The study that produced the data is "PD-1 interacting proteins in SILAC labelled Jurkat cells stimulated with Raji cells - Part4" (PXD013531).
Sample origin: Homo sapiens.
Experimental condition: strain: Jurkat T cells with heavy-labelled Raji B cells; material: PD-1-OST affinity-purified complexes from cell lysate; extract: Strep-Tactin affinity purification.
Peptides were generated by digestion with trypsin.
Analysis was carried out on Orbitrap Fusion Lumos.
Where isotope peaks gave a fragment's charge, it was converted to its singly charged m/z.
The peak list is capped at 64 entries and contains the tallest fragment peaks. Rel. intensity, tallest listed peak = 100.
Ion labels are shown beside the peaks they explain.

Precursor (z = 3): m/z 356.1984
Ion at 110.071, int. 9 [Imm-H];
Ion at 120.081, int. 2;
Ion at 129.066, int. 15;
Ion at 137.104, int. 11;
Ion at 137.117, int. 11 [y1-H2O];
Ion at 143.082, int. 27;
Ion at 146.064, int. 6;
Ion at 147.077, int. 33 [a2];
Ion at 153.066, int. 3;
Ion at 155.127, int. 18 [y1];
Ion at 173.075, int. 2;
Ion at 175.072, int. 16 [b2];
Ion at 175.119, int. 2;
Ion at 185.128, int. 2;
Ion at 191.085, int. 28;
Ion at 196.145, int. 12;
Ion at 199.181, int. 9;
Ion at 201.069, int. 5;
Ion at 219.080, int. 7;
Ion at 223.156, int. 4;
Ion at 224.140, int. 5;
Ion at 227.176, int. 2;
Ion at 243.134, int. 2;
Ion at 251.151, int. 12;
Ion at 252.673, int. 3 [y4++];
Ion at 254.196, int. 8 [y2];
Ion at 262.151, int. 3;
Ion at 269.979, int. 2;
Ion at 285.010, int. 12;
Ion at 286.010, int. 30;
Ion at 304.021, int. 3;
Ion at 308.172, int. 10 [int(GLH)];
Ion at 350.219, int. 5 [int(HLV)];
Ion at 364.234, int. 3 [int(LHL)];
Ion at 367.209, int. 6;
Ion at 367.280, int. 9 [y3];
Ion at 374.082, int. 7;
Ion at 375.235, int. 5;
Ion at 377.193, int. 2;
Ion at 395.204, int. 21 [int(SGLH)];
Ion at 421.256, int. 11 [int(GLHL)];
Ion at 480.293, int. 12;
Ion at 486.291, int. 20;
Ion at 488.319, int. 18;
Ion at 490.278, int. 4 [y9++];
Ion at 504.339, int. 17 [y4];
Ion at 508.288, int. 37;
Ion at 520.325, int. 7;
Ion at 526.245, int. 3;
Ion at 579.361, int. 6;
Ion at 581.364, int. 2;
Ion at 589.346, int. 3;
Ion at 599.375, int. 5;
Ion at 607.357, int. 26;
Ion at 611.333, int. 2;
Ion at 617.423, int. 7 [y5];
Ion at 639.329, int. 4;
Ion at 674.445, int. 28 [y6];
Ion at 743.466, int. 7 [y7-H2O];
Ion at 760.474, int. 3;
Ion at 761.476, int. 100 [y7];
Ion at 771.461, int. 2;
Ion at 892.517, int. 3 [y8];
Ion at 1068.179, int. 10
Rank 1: SSMSGLHLVK[Label:13C(6)15N(2)]
ID confidence: 0.99
Modifications: a heavy SILAC label on K10 | Elemental formula: C39[13C]6H79N11[15N]2O14S | Error: +0.1 ppm | Intensity explained: 45% | Organism: Homo sapiens | Observed mass: 1065.573 Da